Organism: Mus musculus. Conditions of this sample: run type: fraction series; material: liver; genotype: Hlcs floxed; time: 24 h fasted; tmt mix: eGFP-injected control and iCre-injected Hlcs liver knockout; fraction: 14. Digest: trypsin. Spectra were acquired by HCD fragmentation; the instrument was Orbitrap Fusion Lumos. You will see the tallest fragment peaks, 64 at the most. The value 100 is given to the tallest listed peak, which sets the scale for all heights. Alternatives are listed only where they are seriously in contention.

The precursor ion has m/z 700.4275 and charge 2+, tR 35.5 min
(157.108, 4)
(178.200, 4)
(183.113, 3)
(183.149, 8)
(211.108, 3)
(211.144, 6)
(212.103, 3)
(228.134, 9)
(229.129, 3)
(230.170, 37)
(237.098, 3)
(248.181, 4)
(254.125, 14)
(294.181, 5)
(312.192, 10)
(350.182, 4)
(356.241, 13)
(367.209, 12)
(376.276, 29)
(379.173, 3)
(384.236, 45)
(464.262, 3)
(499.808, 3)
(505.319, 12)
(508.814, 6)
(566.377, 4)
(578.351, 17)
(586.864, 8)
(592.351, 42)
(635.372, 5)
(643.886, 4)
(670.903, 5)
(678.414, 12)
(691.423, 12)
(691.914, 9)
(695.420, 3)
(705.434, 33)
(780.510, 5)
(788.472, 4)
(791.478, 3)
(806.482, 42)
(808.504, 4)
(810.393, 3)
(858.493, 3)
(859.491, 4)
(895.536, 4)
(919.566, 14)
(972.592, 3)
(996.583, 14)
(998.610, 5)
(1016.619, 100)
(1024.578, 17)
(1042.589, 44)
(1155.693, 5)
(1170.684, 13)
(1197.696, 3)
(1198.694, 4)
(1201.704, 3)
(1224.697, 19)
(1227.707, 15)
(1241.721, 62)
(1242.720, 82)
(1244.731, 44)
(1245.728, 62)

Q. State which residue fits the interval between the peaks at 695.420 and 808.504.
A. The gap equals 113.084 and corresponds to leucine or isoleucine (L/I), which has a residue mass of 113.084.

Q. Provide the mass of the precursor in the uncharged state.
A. 1398.840 Da, i.e. (m/z − 1.00728) × 2.

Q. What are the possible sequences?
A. LNRPLTLSEK(+229.16)
Certainty: 99%
Other candidates: none

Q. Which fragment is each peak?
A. PL-CO internal (183.149), b2-NH3 (211.108), PL internal (211.144), b2 (228.134), tag ion (230.170), PLT-H2O internal (294.181), PLT internal (312.192), a3 (356.241), b3-NH3 (367.209), y1 (376.276), b3 (384.236), b4-NH3 (464.262), y7-H2O^2 (499.808), y2 (505.319), y7^2 (508.814), y8-NH3^2 (578.351), y8^2 (586.864), y3 (592.351), y9-NH3^2 (635.372), y9^2 (643.886), prec-H2O^2 (691.423), prec-NH3^2 (691.914), b6 (695.420), y4 (705.434), a7 (780.510), y5-H2O (788.472), b7-NH3 (791.478), y5 (806.482), b7 (808.504), b8 (895.536), y6 (919.566), a9 (996.583), y7-H2O (998.610), y7 (1016.619), b9 (1024.578), y8-NH3 (1155.693)

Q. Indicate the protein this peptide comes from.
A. Aconitate hydratase, mitochondrial (Aco2, Q99KI0), residues 59 to 68.

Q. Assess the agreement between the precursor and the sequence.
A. The m/z should be 700.4272 in theory, so the error is +0.5 ppm.

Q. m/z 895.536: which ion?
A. The peak at m/z 895.536 comes from b8, that is, the first 8 residues (LNRPLTLS), charge 1+.

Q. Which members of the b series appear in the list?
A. b2, b3, b6, b7, b8 and b9.